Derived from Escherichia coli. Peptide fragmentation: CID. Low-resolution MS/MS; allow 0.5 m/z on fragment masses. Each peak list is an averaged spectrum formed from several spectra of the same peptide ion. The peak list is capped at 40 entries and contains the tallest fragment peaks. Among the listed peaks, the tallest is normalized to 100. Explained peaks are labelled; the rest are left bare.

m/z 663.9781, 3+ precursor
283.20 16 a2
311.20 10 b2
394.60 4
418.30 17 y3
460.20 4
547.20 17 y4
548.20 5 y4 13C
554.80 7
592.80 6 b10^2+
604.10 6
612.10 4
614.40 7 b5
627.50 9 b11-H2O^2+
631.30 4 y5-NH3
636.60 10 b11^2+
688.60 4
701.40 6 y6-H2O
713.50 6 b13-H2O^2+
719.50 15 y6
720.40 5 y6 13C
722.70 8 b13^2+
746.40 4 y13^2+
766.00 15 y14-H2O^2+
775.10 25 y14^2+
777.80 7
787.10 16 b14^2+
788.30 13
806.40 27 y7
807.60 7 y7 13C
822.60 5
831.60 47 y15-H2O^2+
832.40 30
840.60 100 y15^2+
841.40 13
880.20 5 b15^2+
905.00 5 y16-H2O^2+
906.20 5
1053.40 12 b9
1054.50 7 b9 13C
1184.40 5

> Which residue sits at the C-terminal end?
That is arginine (R).

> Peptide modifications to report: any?
No.

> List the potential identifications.
1. YFMGDKPTLMSATEWGR | 0.99

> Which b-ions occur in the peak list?
b2, b5, b9, b10, b11, b13, b14 and b15.

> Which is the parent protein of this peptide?
Soluble lytic murein transglycosylase (slt, P0AGC3), residues 627 to 643.

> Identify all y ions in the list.
y3, y4, y6, y7, y13, y14 and y15.